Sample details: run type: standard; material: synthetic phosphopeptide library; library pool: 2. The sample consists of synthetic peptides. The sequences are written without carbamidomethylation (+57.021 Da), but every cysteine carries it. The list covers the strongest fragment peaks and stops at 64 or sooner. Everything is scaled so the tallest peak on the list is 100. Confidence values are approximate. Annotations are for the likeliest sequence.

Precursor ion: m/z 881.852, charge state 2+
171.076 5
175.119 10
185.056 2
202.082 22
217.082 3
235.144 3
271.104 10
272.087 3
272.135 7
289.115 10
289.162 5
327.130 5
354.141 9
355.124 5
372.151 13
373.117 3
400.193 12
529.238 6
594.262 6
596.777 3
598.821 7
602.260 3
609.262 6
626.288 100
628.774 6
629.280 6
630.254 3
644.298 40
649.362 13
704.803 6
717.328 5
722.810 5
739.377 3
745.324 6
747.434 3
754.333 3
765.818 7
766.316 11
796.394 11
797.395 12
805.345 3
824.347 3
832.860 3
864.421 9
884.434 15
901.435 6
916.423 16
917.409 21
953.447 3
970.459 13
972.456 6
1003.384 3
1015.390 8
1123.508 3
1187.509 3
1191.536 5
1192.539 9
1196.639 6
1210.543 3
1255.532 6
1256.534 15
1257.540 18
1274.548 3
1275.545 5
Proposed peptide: not identified
Observed mass: 1761.689 Da